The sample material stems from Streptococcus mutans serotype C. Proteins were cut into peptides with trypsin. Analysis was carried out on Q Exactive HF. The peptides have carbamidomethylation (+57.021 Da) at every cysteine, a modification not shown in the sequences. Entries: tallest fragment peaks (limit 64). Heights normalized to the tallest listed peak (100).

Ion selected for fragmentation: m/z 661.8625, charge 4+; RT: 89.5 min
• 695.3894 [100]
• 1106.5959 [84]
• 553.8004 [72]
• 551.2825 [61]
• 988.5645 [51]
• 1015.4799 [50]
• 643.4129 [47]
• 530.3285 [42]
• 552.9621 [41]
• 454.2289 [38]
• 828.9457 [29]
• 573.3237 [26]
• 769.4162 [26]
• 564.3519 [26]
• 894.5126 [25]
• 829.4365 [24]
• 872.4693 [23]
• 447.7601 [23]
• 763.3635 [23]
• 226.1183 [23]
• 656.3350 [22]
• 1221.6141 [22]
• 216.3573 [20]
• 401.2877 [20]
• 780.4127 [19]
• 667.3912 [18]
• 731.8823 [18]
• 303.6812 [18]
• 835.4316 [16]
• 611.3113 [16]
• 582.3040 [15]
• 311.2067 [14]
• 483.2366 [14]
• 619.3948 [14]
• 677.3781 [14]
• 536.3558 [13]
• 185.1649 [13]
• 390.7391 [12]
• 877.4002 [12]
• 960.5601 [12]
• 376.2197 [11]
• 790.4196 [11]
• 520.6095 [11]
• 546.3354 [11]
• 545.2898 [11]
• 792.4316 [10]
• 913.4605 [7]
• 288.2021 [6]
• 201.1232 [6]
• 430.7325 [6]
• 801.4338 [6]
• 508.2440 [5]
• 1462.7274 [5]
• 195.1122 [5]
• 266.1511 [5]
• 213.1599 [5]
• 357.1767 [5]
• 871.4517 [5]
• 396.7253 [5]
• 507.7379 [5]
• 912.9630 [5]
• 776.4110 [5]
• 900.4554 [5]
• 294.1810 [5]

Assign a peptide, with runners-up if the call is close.
#1 LVLTHMPPVPPAGIDPDNHLEILR (0.99)

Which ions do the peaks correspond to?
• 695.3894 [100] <b6>
• 1106.5959 [84] <y9>
• 553.8004 [72] <y9(2+)>
• 551.2825 [61] <internal PPAGID>
• 988.5645 [51] <b9>
• 1015.4799 [50] <n/a>
• 643.4129 [47] <y5>
• 530.3285 [42] <y4>
• 552.9621 [41] <y15(3+)>
• 454.2289 [38] <internal PAGID>
• 828.9457 [29] <y15(2+)>
• 573.3237 [26] <n/a>
• 769.4162 [26] <n/a>
• 564.3519 [26] <b5>
• 894.5126 [25] <y7>
• 829.4365 [24] <n/a>
• 872.4693 [23] <n/a>
• 447.7601 [23] <y7(2+)>
• 763.3635 [23] <n/a>
• 226.1183 [23] <internal PAG>
• 656.3350 [22] <n/a>
• 1221.6141 [22] <y10>
• 216.3573 [20] <n/a>
• 401.2877 [20] <y3>
• 780.4127 [19] <y14(2+)>
• 667.3912 [18] <a6>
• 731.8823 [18] <y13(2+)>
• 303.6812 [18] <n/a>
• 835.4316 [16] <n/a>
• 611.3113 [16] <y10(2+)>
• 582.3040 [15] <n/a>
• 311.2067 [14] <n/a>
• 483.2366 [14] <internal LTHM>
• 619.3948 [14] <n/a>
• 677.3781 [14] <b6-18>
• 536.3558 [13] <a5>
• 185.1649 [13] <a2>
• 390.7391 [12] <y6(2+)>
• 877.4002 [12] <n/a>
• 960.5601 [12] <n/a>
• 376.2197 [11] <n/a>
• 790.4196 [11] <n/a>
• 520.6095 [11] <y14(3+)>
• 546.3354 [11] <b5-18>
• 545.2898 [11] <y9-17(2+)>
• 792.4316 [10] <n/a>
• 913.4605 [7] <n/a>
• 288.2021 [6] <y2>
• 201.1232 [6] <n/a>
• 430.7325 [6] <n/a>
• 801.4338 [6] <n/a>
• 508.2440 [5] <n/a>
• 1462.7274 [5] <n/a>
• 195.1122 [5] <internal PP>
• 266.1511 [5] <internal PPA>
• 213.1599 [5] <b2>
• 357.1767 [5] <internal AGID>
• 871.4517 [5] <n/a>
• 396.7253 [5] <b7(2+)>
• 507.7379 [5] <n/a>
• 912.9630 [5] <n/a>
• 776.4110 [5] <n/a>
• 900.4554 [5] <n/a>
• 294.1810 [5] <internal PPV>
Likely interfering peptide: VRIDGDIMDVAEVPELSK [z=3] - y5 573.3237, b6 656.3350, b7 769.4162, y7 801.4338, y8 872.4693, b8 900.4554, b9 1015.4799